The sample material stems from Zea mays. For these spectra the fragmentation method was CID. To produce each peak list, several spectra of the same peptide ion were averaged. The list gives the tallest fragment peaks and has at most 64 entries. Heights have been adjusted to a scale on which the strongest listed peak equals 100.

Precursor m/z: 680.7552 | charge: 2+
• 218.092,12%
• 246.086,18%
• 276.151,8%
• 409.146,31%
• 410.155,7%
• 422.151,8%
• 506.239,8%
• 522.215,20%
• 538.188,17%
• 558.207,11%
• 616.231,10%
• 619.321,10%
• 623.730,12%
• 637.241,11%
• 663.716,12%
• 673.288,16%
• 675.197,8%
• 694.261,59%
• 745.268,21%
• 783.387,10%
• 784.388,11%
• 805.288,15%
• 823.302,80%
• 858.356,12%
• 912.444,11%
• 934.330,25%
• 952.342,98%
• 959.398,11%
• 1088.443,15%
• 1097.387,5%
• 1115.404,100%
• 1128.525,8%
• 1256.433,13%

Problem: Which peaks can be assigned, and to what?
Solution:
522.215,y4
637.241,y5 +D
694.261,y6 +G
823.302,y7 +E
952.342,y8 +E
1115.404,y9 +Y
558.207,y9(2+)
623.730,y10(2+) +M
246.086,b2 +NM
409.146,b3 +Y
538.188,b4 +E
805.288,y7-18
934.330,y8-18
1097.387,y9-18
218.092,a2
422.151,int(YEE)
410.155,b3 13C

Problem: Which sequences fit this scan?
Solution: NMYEEGDEDMK (near certain)

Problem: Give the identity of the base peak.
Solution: m/z 1115.404 is y9: the last 9 residues (YEEGDEDMK), charge 1+.

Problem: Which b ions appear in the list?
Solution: b2, b3 and b4.